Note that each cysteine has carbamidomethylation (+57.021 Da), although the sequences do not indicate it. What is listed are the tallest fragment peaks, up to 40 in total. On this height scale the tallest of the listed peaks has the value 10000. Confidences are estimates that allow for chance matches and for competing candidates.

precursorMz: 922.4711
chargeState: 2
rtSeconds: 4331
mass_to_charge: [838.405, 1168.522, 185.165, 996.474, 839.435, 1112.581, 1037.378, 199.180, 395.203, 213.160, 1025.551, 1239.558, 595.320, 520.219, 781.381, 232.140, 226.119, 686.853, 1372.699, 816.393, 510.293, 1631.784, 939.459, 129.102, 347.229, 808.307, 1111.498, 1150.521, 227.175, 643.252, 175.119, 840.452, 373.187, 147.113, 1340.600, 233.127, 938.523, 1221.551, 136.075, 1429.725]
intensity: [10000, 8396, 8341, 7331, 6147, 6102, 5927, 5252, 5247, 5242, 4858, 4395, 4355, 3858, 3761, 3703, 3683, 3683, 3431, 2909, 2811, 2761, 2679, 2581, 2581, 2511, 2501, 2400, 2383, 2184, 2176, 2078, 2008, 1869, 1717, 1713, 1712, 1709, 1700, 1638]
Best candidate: IVSN[Deamidated]GPYSSVSEIYSIK
Confidence: very strong
Mods: deamidation on N4 | Molecular formula: C83H130N18O29 | Bonds covered: 9 of 16 | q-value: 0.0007 | Protein's organism: Ectocarpus siliculosus | Precursor neutral mass: 1842.928 Da
Annotation:
a2 185.17
y10 1112.58
b2 213.16
y9 1025.55
y12^2+ 686.85
y12 1372.70
y15^2+ 816.39
y4 510.29
y15 1631.78
y1-H2O 129.10
y3 347.23
y1 147.11
y8 938.52
imm. Y 136.08
y13 1429.73

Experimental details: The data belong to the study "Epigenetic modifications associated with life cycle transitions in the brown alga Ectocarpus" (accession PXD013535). The sample under study is from Ectocarpus siliculosus. Conditions of this sample: strain: Ec32; material: histones from isolated nuclei; extract: acid-extracted histones, SDS-PAGE gel band, protease digest. Digest: trypsin. MS/MS on Q Exactive HF-X, fragmentation by HCD.